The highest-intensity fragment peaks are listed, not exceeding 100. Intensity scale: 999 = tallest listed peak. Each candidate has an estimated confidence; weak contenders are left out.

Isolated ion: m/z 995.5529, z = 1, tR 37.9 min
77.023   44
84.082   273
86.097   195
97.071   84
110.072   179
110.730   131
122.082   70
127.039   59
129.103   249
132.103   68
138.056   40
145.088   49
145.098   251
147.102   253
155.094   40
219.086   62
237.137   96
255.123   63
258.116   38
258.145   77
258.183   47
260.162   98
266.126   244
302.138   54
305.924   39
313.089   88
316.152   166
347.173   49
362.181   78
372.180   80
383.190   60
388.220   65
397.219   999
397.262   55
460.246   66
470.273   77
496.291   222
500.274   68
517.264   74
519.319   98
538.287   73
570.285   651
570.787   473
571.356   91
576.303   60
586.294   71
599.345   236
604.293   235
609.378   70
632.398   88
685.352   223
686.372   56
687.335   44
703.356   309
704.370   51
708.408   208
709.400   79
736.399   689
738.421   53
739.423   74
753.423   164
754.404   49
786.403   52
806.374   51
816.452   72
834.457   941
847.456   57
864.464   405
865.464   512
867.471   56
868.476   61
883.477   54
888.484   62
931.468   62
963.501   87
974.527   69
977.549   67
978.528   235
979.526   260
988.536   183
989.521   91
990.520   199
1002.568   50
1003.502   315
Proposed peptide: KEEIVHQL
How sure: 99%
Modifications: none
Molecular formula: C44H74N12O14
Theoretical neutral mass: 994.5447 Da
Precursor mass error: +0.9 ppm
Explained intensity: 35%
Bond coverage: 7 of 7
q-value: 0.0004
Species: Homo sapiens
Observed mass: 994.546 Da
Residues whose order the peaks leave open: none
Peak annotations: y3+ = 397.219, b6+ = 736.399, b7+ = 864.464, immonium K-NH3 = 84.082, p-NH3+ isotope = 979.526, b5+ = 599.345, p-NH3+ = 978.528, y4+ = 496.291, a6+ = 708.408, immonium L/I = 86.097, immonium H = 110.072, y2+ = 260.162, EEI internal = 372.180, b2+ = 258.145, y5+ = 609.378, y1+ = 132.103, b4+ = 500.274, p-H2O+ = 977.549, y7+ isotope = 868.476, y7+ = 867.471, y6+ = 738.421

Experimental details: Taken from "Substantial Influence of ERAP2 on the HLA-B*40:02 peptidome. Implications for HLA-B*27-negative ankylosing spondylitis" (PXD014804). The sample is from Homo sapiens. Recorded for this sample: strain: HMy2.C1R transfected with HLA-B*40:02; material: B lymphoblastoid cells; extract: HLA class I-bound peptides (W6/32 immunoaffinity, acid elution). No protease digestion was performed before the peptides were measured. MS2 spectra: HCD, acquired on Q Exactive.